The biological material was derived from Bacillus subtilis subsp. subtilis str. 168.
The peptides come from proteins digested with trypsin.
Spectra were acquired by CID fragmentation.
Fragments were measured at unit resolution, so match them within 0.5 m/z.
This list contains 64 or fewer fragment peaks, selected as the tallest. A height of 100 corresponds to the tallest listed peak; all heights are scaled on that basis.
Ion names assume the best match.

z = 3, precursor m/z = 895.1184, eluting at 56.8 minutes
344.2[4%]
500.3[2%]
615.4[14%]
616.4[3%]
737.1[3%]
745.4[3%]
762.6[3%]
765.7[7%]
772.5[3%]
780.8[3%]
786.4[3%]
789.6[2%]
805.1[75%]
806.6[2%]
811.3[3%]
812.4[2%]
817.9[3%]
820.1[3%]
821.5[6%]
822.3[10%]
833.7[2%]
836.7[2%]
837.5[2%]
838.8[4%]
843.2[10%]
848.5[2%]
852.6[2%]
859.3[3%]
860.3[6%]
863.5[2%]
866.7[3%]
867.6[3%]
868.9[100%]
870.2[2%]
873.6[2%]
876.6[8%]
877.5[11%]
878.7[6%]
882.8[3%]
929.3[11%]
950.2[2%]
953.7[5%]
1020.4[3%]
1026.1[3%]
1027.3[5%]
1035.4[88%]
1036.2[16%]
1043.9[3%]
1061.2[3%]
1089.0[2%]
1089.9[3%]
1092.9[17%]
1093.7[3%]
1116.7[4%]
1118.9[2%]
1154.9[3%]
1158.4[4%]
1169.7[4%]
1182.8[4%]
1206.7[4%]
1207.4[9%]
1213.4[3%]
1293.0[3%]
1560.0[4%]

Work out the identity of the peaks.
y13++	737.1
y14++	765.7
y15++	822.3
y17++	929.3
y20++	1092.9
y22++	1206.7
y22+++	805.1
y23+++	843.2
b5	500.3
b6	615.4
b17++	868.9
b20++	1061.2
y9 or y19++	1035.4
b6 M+1	616.4

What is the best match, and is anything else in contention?
VGDPMDPDTIIGPLINSRQTDGLMK
Match confidence: confident, 99%